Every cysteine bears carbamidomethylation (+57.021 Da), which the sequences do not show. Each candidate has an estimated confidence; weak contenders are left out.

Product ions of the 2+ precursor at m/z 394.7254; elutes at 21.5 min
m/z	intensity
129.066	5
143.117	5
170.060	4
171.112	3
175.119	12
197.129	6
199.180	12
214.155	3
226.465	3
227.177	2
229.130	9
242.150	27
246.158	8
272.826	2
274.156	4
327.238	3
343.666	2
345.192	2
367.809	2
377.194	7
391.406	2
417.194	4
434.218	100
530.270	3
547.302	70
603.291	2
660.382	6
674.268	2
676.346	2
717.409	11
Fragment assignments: b2 129.066; int(GL-CO) 143.117; int(GL) 171.112; y1 175.119; int(LI-CO) 199.180; a3 214.155; int(LI) 227.177; y2-NH3 229.130; b3 242.150; y2 246.158; y5++ 274.156; y3 377.194; y4-NH3 417.194; y4 434.218; y5-NH3 530.270; y5 547.302; y6 660.382; y7 717.409
First choice: AGLIGMAR [99%]
Calculated mass: 787.4374 Da | Precursor mass error: -1.5 ppm | Matched intensity: 90% | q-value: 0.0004 | Stretches of unproven order: none

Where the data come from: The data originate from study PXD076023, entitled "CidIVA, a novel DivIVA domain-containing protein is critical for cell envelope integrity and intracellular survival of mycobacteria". Experimental condition: organism: Mycobacterium smegmatis; material: cell lysate immunoprecipitate; treatment: anti-FLAG pull-down; time: 12 h growth. The peptides result from digestion with trypsin. The instrument in this experiment was orbitrap; ions were fragmented by HCD.